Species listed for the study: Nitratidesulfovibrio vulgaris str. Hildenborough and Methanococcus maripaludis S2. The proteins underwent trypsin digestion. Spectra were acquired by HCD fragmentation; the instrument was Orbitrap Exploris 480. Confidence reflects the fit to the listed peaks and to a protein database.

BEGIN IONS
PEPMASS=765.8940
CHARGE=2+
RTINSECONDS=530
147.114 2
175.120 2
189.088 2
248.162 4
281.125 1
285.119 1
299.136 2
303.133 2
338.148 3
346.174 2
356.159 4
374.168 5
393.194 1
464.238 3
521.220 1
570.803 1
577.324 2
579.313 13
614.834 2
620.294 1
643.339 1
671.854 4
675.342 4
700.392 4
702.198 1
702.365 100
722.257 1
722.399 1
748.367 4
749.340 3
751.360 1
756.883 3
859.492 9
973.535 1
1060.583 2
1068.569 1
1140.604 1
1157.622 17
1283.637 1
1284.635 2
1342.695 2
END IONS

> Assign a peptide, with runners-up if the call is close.
1. STGGAPSNPGKISETK	99%

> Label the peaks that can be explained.
y1 147.114; y2 248.162; y4 464.238; y5 577.324; y8 859.492; y9 973.535; y11 1157.622; y11^2 579.313; y12^2 614.834; y13^2 643.339; y14 1342.695; y14^2 671.854; b2 189.088; b4 303.133; b5 374.168; b14 1283.637; y11-NH3 1140.604; y11-NH3^2 570.803; b4-H2O 285.119; b5-H2O 356.159; a5 346.174; precursor-H2O^2 756.883; internal PSN-H2O 281.125; internal PSN 299.136; b14 iso1 1284.635

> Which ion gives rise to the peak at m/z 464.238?
m/z 464.238 represents y4, namely the last 4 residues (SETK), charge 1+.